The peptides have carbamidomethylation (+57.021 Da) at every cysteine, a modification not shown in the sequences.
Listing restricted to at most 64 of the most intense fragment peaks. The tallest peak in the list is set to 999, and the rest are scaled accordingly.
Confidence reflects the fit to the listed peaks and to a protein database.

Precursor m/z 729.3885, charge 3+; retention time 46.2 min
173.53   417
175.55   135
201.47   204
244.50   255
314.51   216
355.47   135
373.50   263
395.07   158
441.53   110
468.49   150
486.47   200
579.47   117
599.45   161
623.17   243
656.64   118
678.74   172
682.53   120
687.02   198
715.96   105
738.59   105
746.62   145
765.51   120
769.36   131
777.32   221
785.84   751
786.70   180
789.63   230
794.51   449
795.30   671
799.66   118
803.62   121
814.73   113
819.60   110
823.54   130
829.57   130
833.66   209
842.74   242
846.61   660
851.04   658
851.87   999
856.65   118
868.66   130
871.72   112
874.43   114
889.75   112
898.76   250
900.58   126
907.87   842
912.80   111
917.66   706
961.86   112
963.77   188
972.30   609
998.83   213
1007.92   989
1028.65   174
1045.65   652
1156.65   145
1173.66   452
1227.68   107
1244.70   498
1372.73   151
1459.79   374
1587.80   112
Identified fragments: b5-H2O at 468.49, b5 at 486.47, b6 at 599.45, y12^2+ at 623.17, y13^2+ at 687.02, y7 at 789.63, y15^2+ at 794.51, b8 at 814.73, y8-NH3 at 829.57, y8 at 846.61, y16^2+ at 851.04, y17-H2O^2+ at 898.76, y9-NH3 at 900.58, y17^2+ at 907.87, y9 at 917.66, y18^2+ at 972.30, y19^2+ at 1007.92, y10-NH3 at 1028.65, y10 at 1045.65, y11 at 1173.66, y12 at 1244.70, y13 at 1372.73, y14 at 1459.79, y15 at 1587.80
First choice: TAAELLQSQAQQAGGSQTLKR (0.99)
PTMs: none
Monoisotopic mass: 2185.1451 Da
Bond coverage: 13 of 20
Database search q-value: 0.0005
Protein match: Septin (SEPTIN6, A0ABM5EW90)
Residues: 401-421
Precursor neutral mass: 2185.144 Da

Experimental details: In terms of species, the sample is from Pogona vitticeps. Enzymatic digestion was performed using trypsin. These spectra were measured on Orbitrap Fusion Lumos. Expect fragment mass errors of up to 0.5 m/z.